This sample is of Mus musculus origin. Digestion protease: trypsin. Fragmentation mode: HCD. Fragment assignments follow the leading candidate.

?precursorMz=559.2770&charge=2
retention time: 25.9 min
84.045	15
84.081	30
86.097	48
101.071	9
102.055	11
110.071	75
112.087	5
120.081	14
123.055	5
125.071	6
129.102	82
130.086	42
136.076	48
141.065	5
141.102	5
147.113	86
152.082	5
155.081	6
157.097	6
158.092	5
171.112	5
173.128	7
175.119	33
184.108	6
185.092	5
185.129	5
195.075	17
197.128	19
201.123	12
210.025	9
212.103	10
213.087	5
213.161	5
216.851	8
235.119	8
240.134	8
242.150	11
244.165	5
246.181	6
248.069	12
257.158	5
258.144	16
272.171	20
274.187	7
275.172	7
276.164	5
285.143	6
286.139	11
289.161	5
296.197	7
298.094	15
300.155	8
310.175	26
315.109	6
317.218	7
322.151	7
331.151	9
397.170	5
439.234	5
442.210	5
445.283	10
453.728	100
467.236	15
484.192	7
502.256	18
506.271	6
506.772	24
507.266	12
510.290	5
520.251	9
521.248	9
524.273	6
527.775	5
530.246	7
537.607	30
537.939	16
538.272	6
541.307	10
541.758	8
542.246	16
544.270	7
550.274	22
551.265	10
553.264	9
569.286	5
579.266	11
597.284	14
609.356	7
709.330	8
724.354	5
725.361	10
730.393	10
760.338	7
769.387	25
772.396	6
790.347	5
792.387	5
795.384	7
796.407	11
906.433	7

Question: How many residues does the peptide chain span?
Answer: The peptide has 9 residues.

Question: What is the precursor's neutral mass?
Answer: 1116.539 Da, which is the difference m/z − 1.00728 multiplied by 2.

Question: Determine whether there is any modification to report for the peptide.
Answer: Yes, list carbamidomethylation on C4.

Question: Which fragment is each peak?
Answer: 84.08 [imm K-NH3]; 86.10 [imm L/I]; 110.07 [imm H]; 129.10 [y1-H2O]; 130.09 [y1-NH3]; 136.08 [imm Y]; 147.11 [y1]; 184.11 [a2]; 195.08 [b2-NH3]; 212.10 [b2]; 310.18 [y2]; 331.15 [b3-H2O]; 453.73 [y7^2]; 502.26 [y8^2]; 510.29 [y4]; 550.27 [precursor-H2O^2]; 609.36 [y5]; 769.39 [y6]; 906.43 [y7]

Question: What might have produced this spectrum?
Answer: NPHC[+57.0215]VSLYK
Reliability: 99%

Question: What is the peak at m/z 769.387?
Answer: m/z 769.387 is labelled y6, which refers to the last 6 residues (CVSLYK), charge 1+.